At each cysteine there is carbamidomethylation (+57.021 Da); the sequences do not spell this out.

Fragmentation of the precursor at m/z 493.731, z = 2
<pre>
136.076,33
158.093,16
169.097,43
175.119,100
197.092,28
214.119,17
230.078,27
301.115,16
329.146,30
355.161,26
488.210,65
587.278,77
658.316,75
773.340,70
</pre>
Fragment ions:
175.119	y1 +R
488.210	y4 +TN(-nh3)D
587.278	y5 +V
658.316	y6 +A
773.340	y7 +D
214.119	b2 +VN
329.146	b3 +D
158.093	y1-NH3
197.092	b2-NH3
230.078	internal-ND
301.115	internal-NDA
Proposed peptide: VNDAVTN(-nh3)DR
Posterior probability: 70%
Other contenders: none close

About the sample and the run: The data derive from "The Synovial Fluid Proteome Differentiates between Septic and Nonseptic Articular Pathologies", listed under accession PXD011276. Material from Equus caballus was analysed. The study profiles the equine synovial fluid proteome to find protein markers that separate septic from non-septic joint disease, and osteoarthritis from osteochondrosis. Synovial fluid from clinically diagnosed horses and from healthy abattoir joints was compared by label-free quantitative proteomics. The runs here cover the healthy, osteoarthritis and osteochondrosis groups. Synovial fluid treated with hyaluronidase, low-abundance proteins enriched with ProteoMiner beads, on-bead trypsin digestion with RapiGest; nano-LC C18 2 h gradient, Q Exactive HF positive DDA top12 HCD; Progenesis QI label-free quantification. Experimental condition: material: synovial fluid; health: osteochondrosis; extract: ProteoMiner low-abundance protein enrichment, on-bead tryptic digest. The proteins were cleaved with trypsin.